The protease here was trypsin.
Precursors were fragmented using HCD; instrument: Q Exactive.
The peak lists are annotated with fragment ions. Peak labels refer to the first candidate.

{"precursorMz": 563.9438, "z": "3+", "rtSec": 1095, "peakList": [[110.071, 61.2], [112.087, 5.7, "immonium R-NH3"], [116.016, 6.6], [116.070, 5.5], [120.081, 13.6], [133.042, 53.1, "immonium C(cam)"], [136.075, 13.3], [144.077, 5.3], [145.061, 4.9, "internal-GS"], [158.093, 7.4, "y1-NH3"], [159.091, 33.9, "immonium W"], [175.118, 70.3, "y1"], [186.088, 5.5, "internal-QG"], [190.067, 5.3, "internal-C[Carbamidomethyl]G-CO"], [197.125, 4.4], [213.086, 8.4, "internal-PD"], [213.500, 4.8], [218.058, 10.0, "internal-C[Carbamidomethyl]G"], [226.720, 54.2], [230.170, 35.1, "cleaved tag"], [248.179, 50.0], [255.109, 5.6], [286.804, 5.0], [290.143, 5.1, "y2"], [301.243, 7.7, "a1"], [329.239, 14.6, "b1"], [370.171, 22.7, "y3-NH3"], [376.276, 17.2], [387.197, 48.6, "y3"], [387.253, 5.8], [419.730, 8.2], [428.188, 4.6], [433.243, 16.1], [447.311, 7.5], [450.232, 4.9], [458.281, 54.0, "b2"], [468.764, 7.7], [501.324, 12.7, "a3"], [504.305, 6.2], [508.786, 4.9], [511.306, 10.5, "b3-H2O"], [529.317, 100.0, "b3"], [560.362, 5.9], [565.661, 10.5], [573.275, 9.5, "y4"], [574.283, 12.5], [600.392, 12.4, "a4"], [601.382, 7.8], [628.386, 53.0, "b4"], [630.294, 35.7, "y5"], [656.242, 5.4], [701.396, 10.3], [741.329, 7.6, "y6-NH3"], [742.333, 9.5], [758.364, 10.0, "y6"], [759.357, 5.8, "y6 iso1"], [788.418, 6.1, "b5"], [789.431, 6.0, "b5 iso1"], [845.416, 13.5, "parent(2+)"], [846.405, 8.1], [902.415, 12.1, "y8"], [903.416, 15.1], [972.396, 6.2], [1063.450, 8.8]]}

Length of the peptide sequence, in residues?
Its length is 13 residues.

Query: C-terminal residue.
Arginine, i.e. R.

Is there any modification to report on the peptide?
Yes. Reportable: a TMT 6/10/11-plex tag on the N-terminus and carbamidomethylation on C5.

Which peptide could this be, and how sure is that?
[TMT6plex]-VEAVC[Carbamidomethyl]GSQGWPDR
Estimated probability: 0.99

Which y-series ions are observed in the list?
y1, y2, y3, y4, y5, y6 and y8.

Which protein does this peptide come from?
DEAD-box ATP-dependent RNA helicase 22 (RH22, Q944S1), residues 196 to 208; it is shared, with other genes numbering 5.

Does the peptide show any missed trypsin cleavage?
Missed sites: 0.

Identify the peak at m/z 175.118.
The ion y1 accounts for m/z 175.118: the last residue (R), charge 1+.